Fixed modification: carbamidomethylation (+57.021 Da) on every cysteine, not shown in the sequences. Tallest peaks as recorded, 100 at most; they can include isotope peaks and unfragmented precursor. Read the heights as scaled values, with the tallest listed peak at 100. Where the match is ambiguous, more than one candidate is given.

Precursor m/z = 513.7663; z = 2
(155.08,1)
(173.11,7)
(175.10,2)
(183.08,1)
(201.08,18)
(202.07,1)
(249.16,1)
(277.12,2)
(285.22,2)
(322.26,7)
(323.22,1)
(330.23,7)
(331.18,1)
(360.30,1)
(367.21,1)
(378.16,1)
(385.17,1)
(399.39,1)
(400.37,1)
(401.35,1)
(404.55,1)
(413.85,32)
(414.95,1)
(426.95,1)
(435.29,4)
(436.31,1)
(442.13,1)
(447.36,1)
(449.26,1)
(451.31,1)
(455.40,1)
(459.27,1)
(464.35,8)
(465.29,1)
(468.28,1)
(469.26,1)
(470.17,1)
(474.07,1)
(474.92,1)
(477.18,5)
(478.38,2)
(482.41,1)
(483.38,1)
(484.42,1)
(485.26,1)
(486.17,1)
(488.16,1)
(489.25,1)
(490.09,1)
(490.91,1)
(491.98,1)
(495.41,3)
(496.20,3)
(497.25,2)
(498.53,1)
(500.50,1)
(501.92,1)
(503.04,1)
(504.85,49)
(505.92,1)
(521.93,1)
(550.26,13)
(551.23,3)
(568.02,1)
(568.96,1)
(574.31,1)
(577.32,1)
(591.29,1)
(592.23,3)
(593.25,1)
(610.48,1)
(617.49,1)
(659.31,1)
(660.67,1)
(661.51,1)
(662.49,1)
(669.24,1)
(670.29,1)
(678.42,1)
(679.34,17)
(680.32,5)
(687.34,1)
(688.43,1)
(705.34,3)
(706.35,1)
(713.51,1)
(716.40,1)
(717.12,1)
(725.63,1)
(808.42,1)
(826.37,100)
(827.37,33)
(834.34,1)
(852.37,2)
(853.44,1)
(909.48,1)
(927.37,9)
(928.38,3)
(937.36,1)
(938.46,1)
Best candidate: VTFEDLFR (0.99)
Modified residues: none
Mass error: -0.1 ppm
From protein: 28S ribosomal protein S28, mitochondrial (A0A8W8NEB6)
Species: Magallana gigas
Neutral mass: 1025.518 Da
Residues the ladder does not order: none
Peaks accounted for: y6 826.37, precursor-18^2 504.85, y6 iso1 827.37, y6^2 413.85, b2 201.08, y5 679.34, y4 550.26, y7 927.37, y7^2 464.35, b3-18 330.23, y2 322.26, a2 173.11, y5 iso1 680.32, b4 477.18, y3 435.29, y7 iso1 928.38, y4 iso1 551.23, b6 705.34, b5 592.23, b7 852.37, b4 iso1 478.38, y3 iso1 436.31, b6 iso1 706.35, b5 iso1 593.25, b7 iso1 853.44

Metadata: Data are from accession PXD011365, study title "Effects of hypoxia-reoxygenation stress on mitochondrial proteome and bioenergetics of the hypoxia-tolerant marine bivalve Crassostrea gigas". Species of origin: Magallana gigas. The sample: material: gill mitochondria; extract: phosphoprotein-enriched mitochondrial proteins. The protein sample was treated with trypsin for digestion. The data were collected using CID fragmentation. The fragment scans are low resolution (about ±0.5 m/z).